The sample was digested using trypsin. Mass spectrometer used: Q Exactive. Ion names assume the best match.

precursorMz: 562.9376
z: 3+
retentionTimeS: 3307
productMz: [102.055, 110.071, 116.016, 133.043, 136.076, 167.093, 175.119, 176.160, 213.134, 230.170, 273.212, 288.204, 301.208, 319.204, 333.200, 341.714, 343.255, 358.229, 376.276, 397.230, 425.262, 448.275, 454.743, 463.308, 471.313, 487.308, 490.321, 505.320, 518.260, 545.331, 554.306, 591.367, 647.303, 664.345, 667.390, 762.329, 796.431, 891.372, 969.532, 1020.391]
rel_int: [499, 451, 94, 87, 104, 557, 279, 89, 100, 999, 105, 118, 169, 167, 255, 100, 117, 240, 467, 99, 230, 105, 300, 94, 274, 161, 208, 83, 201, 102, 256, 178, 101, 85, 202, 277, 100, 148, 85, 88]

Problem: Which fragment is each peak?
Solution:
y1 +R: 175.119
y2 +L: 288.204
y3 +H: 425.262
y3++: 213.134
y4 +E: 554.306
y5 +L: 667.390
y6 +E: 796.431
b1 +[TMT6plex]-Q: 358.229
b2 +C[Carbamidomethyl]: 518.260
b3 +E: 647.303
b4 +D: 762.329
b5 +E: 891.372
imm(E): 102.055
imm(H): 110.071
imm(C(cam)): 133.043
cleaved tag: 230.170

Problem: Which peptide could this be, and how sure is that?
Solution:
1) [TMT6plex]-QC[Carbamidomethyl]EDEELEHLR (confident, 99%)

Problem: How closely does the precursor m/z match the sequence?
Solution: Theoretical m/z 562.9367; mass error +1.6 ppm.